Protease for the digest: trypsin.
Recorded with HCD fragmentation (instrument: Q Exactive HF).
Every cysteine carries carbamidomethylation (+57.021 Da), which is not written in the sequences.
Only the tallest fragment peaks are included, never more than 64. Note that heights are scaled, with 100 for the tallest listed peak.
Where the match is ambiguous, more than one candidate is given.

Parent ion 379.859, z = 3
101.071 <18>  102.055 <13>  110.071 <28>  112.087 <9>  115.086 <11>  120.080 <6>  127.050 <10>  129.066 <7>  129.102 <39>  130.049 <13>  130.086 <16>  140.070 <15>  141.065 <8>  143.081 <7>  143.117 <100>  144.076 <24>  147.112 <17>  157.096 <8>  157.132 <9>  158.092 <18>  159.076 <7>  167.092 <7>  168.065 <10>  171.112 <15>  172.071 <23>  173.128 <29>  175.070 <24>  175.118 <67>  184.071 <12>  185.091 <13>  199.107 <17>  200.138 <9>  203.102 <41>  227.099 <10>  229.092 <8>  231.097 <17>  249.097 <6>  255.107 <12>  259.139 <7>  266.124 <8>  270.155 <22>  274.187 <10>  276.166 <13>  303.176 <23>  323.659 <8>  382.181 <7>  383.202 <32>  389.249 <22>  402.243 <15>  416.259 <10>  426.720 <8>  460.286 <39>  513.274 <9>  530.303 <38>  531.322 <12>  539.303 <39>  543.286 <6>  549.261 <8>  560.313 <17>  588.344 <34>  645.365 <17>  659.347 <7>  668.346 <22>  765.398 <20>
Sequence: AVDSPEHQVR [99%]
Mods: none | Molecular formula: C47H76N16O17
Peak labels: 101.071 = imm. Q, 102.055 = imm. E, 110.071 = imm. H, 112.087 = imm. R-NH3, 143.117 = a2, 158.092 = y1-NH3, 171.112 = b2, 175.118 = y1, 270.155 = y4++, 274.187 = y2, 383.202 = y6++, 402.243 = y3, 426.720 = y7++, 539.303 = y4, 668.346 = y5, 765.398 = y6